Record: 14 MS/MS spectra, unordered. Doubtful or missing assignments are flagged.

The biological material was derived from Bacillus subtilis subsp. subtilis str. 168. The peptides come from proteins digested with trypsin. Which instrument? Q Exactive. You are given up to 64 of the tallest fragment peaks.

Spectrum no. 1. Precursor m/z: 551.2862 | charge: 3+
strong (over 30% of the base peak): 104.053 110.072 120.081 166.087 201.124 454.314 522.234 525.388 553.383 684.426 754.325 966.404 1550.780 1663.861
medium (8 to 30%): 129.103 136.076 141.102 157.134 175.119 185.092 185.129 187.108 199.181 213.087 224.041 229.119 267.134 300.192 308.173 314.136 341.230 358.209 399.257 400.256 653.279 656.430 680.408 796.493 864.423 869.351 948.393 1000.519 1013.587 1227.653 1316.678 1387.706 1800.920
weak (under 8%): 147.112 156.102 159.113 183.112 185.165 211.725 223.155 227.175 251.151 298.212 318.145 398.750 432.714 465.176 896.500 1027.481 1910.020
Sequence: ALILHADHELNASTF
Probability: 80%
Assigned peaks: imm H (110.072), imm F (120.081), a2 (157.134), y1 (166.087), b2 (185.129), y2 (267.134), b3 (298.212), b9 (1000.519), b11 (1227.653)

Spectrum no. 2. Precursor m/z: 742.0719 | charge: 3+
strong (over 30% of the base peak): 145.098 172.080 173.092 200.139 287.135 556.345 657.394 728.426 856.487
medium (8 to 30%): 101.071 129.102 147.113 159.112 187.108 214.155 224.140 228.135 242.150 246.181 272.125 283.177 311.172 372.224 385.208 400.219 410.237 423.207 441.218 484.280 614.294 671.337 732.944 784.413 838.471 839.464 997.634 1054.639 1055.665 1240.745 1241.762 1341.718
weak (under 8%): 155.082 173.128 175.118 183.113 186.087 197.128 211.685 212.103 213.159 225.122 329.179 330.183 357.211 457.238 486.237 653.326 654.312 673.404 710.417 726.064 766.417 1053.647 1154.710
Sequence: no peptide assigned

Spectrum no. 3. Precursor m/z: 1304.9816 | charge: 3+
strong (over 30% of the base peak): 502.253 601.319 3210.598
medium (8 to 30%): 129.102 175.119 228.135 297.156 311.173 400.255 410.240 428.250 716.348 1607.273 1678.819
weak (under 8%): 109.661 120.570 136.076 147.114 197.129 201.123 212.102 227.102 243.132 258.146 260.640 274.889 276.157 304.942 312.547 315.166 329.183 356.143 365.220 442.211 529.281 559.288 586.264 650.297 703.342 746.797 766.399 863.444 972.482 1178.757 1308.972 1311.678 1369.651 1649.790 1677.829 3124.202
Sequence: unknown

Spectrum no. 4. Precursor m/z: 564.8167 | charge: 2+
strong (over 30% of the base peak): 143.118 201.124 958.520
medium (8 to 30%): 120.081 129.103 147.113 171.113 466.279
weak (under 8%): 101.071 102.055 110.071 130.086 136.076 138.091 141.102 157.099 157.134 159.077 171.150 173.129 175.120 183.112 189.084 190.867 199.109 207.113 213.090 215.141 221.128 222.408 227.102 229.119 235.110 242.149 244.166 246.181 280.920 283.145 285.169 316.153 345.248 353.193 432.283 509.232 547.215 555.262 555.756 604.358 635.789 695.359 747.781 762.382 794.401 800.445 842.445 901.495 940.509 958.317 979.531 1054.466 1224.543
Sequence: AVGTN[-17.0265]GTLSVVK
Probability: 70%
Assigned peaks: y1-H2O (129.103), y1-NH3 (130.086), a2 (143.118), y1 (147.113), internal VG (157.099), internal GT (159.077), b2 (171.113), internal LS-CO (173.129), internal LS-H2O (183.112), internal LS (201.124), y2 (246.181), y3 (345.248), y4 (432.283), y8 (800.445), y9 (901.495), y10-H2O (940.509), y10 (958.520)

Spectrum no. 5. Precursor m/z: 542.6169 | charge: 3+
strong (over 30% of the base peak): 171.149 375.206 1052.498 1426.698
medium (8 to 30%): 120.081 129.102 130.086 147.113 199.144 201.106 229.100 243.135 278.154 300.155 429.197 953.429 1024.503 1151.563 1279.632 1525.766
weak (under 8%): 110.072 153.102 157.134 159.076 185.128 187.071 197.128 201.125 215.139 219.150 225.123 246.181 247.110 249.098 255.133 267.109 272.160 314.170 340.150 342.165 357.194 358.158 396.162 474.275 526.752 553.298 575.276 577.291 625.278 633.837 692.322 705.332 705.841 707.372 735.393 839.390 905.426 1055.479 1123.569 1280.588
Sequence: VVFC[+71.0371]RVDFNVPMK as its M+1 isotope
Probability: 90%
Protein match: Phosphoglycerate kinase (pgk, P40924); Organism: Bacillus subtilis
Assigned peaks: imm F (120.081), y1-H2O (129.102), y1-NH3 (130.086), y1 (147.113), a2 (171.149), internal VP (197.128), b2 (199.144), internal PM-CO (201.106), internal PM (229.100), y2 (278.154), y3-H2O (357.194), y3 (375.206), y4 (474.275), y9++ (553.298), internal VFC[+71.0371]R (577.291), y6 (735.393), a9 (1123.569), b9 (1151.563), y10 (1279.632), y11 (1426.698), y12 (1525.766)

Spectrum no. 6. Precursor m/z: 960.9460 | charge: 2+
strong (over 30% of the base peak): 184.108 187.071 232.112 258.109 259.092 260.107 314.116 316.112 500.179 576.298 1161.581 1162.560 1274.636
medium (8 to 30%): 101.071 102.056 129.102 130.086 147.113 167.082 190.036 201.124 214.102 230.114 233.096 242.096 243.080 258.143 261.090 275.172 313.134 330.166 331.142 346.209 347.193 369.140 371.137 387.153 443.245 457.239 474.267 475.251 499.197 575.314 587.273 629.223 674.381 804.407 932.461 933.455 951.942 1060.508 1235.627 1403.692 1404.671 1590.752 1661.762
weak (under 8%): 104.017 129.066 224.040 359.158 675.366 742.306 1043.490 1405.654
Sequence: QMAGEEITQEEVTQ[+0.9840]AQK
Probability: 80%
Alternative assignments: QMAGEEITQEEVTQAQ[+0.9840]K (confidence 5%)
Protein match: UPF0342 protein YheA (yheA, O07542); Organism: Bacillus subtilis
Assigned peaks, assuming the first: a1 (101.071), imm E (102.056), internal AG (129.066), y1-H2O (129.102), y1-NH3 (130.086), y1 (147.113), internal GE (187.071), internal VT (201.124), internal TQ (230.114), a2 (232.112), b2-H2O (242.096), b2-NH3 (243.080), internal QE (258.109), y2-NH3 (258.143), internal EE (259.092), b2 (260.107), y2 (275.172), b3-H2O (313.134), b3-NH3 (314.116), internal GEE (316.112), internal EVT (330.166), b3 (331.142), y3 (346.209), internal TQE (359.158), internal QEE-H2O (369.140), b4-NH3 (371.137), internal QEE (387.153), y4-H2O (457.239), y4 (475.251), b5-H2O (499.197), b5-NH3 (500.179), y5 (576.298), b6-NH3 (629.223), y6 (675.366), b7-NH3 (742.306), y7 (804.407), y8 (933.455), precursor-H2O++ (951.942), y9-H2O (1043.490), y10 (1162.560), y12 (1404.671), y14 (1590.752)

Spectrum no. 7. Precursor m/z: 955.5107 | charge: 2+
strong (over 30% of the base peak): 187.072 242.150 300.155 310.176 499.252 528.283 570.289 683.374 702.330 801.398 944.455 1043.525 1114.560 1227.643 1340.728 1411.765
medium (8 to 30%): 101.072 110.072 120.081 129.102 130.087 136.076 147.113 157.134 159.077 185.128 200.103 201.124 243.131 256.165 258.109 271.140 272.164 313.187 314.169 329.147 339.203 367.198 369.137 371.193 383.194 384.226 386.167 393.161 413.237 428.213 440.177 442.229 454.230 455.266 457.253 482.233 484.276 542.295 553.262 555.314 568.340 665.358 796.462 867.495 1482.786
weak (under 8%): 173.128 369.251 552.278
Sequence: DAIQAALLAVE[+14.0157]VC[+71.0371]AFYK
Probability: 40%
Assigned peaks: imm Q (101.072), imm F (120.081), y1-H2O (129.102), y1-NH3 (130.087), imm Y (136.076), y1 (147.113), internal AI-CO (157.134), a2 (159.077), internal AI (185.128), b2 (187.072), internal QA (200.103), internal IQ (242.150), internal AAL (256.165), internal QAA (271.140), a3 (272.164), b3 (300.155), y2 (310.176), internal AIQ (313.187), internal AVE[+14.0157] (314.169), internal AALL (369.251), internal AIQA (384.226), internal C[+71.0371]AF (393.161), internal AVE[+14.0157]V (413.237), b4 (428.213), b5 (499.252), y4 (528.283), a6 (542.295), b6-H2O (552.278), b6-NH3 (553.262), b6 (570.289), b7-H2O (665.358), b7 (683.374), y5 (702.330), b8 (796.462), y6 (801.398), b9 (867.495), y7 (944.455), y8 (1043.525), y9 (1114.560), y10 (1227.643), y11 (1340.728), y12 (1411.765)

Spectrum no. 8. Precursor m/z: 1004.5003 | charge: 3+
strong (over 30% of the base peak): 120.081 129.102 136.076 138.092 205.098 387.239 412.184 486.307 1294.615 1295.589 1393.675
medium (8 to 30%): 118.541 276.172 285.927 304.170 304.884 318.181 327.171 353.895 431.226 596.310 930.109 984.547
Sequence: KIGYEN[+0.9840]LEPEQQVYFRQLEELEQK
Probability: 20%
Alternative assignments: KIGYENLEPEQQVYFRQLEELEQ[+0.9840]K (confidence 5%); KIGYENLEPEQQ[+0.9840]VYFRQLEELEQK (confidence 5%); KIGYENLEPEQ[+0.9840]QVYFRQLEELEQK (confidence 5%)
Assigned peaks, assuming the first: imm F (120.081), y1-H2O (129.102), imm Y (136.076), y2++ (138.092)

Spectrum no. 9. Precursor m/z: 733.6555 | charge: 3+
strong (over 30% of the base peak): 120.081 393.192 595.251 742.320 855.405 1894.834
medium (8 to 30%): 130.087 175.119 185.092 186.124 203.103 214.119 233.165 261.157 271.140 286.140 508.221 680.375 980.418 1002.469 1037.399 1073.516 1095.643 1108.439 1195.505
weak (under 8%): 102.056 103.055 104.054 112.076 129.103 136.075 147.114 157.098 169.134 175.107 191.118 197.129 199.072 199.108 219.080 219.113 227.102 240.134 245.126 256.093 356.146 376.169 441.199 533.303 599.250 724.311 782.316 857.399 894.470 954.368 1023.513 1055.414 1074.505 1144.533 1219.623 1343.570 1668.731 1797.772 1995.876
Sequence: TTTPEEVGDTAAFLFSDMSR + an aluminium ion in place of three protons (+23.958 Da) (site open)
Probability: 90%
Protein match: Enoyl-[acyl-carrier-protein] reductase [NADH] FabI (fabI, P54616); Organism: Bacillus subtilis
Assigned peaks: imm E (102.056), imm M (104.054), imm F (120.081), internal VG-CO (129.103), internal VG (157.098), a2 (175.107), y1 (175.119), b2-H2O (185.092), internal AF-CO (191.118), internal TP (199.108), b2 (203.103), internal MS (219.080), internal AF (219.113), y2-NH3 (245.126), b3-H2O (286.140), y3-NH3 (376.169), y3 (393.192), y4 (508.221), y5 (595.251), y6-H2O (724.311), y6 (742.320), b7 (782.316), y7 (855.405), b9 (954.368), y8 (1002.469), b10-H2O (1037.399), b10 (1055.414), y9 (1073.516), b11-H2O (1108.439)

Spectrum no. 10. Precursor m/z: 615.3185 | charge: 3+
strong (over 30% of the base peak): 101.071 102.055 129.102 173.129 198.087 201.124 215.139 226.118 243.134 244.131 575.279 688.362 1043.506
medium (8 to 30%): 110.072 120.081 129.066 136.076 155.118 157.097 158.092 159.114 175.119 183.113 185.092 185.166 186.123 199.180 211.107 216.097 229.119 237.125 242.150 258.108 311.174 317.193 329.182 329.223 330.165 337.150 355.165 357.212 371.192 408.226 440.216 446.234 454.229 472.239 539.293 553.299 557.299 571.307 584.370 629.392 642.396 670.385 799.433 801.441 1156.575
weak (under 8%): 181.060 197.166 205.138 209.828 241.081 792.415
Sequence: R[+14.0157]GDITIEEDLIEEAAR
Probability: 50%
Alternative assignments: RGD[+14.0157]ITIEEDLIEEAAR (confidence 35%)
Protein match: Phenylalanine--tRNA ligase beta subunit (pheT, P17922); Organism: Bacillus subtilis
Assigned peaks, assuming the first: imm E (102.055), y1-NH3 (158.092), y1 (175.119), y3 (317.193), internal DIT (330.165), y4 (446.234), b5-H2O (539.293), b5 (557.299), y5 (575.279), a6 (642.396), b6 (670.385), y6 (688.362), b7 (799.433), y7 (801.441), b9 (1043.506), b10 (1156.575)

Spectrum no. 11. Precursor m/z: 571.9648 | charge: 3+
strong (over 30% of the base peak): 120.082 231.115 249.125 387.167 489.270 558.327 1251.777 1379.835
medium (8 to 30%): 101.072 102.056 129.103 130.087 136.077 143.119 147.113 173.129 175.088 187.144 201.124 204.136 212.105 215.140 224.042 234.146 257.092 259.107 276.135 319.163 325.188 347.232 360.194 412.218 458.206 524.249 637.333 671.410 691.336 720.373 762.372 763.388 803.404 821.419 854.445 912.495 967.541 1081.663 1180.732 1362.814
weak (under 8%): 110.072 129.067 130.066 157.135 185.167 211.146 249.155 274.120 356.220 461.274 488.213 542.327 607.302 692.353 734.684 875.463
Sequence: SEHGLLTTIAW[+15.9949]GIDGK
Probability: 90%
Mods: oxidation on W11; Calculated monoisotopic mass: 1712.8733 Da; Mass error: -0.5 ppm; Share of listed intensity explained: 20%; Protein match: Glycerol kinase (glpK, P18157); Organism: Bacillus subtilis; Order not fixed by the main ion series: S1-L5, G12-I13
Assigned peaks: imm E (102.056), imm H (110.072), y1-H2O (129.103), y1-NH3 (130.087), y1 (147.113), y2 (204.136), y3 (319.163), y5 (489.270), b5 (524.249), b6 (637.333), y6 (691.336), b7-H2O (720.373), y7 (762.372), b8-H2O (821.419), y8 (875.463)

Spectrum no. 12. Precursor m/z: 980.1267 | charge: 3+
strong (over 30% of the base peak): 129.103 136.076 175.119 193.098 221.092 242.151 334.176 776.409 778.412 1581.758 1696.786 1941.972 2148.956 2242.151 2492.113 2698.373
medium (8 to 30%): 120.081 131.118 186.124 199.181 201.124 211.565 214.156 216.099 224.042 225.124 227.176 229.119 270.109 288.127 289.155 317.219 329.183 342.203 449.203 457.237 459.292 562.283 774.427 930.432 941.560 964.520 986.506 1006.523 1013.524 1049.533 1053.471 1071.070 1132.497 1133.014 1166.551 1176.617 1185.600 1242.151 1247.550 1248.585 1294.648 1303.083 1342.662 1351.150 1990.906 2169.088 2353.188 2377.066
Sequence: GYLIDLDGTMYN[+0.9840]GTEKIEEAC[+71.0371]EFVR
Probability: 90%
Protein match: 5'-nucleotidase YutF (yutF, O32125); Organism: Bacillus subtilis
Assigned peaks: imm F (120.081), imm Y (136.076), y1 (175.119), a2 (193.098), internal LI-CO (199.181), internal ID-CO (201.124), b2 (221.092), internal LI (227.176), internal ID (229.119), b3 (334.176), internal LID (342.203), b5 (562.283), y15++ (930.432), y8 (1053.471), y19++ (1132.497), y9 (1166.551), y10 (1294.648), y22++ (1303.083), y13 (1581.758), y14 (1696.786), y16 (1990.906), y18 (2148.956), y20 (2377.066), y21 (2492.113)

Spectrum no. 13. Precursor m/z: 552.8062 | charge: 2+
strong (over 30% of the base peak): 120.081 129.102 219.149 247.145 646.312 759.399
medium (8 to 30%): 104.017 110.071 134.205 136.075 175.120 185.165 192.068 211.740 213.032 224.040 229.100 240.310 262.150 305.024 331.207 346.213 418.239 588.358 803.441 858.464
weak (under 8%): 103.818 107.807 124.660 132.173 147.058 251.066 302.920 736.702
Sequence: VFVLGE[+14.0157]DVGR
Probability: 60%
Alternative assignments: VFVLGED[+14.0157]VGR (confidence 30%)
Protein match: 2-oxoisovalerate dehydrogenase subunit beta (bfmBAB, P37941); Organism: Bacillus subtilis
Assigned peaks, assuming the first: imm F (120.081), y1 (175.120), a2 (219.149), b2 (247.145), y3 (331.207), b3 (346.213), y6 (646.312), y7 (759.399), y8 (858.464)

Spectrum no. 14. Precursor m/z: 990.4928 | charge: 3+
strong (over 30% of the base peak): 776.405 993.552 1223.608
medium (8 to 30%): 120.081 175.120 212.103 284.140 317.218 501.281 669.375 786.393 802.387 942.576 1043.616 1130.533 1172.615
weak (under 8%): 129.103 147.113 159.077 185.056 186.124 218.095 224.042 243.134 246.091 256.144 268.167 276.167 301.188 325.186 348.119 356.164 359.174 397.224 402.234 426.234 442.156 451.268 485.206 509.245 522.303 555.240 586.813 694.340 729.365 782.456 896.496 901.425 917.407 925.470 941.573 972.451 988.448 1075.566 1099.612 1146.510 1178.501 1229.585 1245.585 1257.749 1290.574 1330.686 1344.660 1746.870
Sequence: M[+15.9949]YDIVTEGTYEIIAKDDPNIFAYLR as its M+3 isotope
Probability: 45%
Alternative assignments: M[+15.9949]YDIVTEGTYELIAKDDPNIFAYLR as its M+3 isotope (confidence 45%)
Assigned peaks, assuming the first: imm F (120.081), internal GT (159.077), y1 (175.120), internal PN (212.103), internal EI (243.134), internal PNI (325.186), internal DDPN (442.156), y3 (451.268), y4 (522.303), y5 (669.375), y6 (782.456), y7 (896.496), y8 (993.552), y10 (1223.608)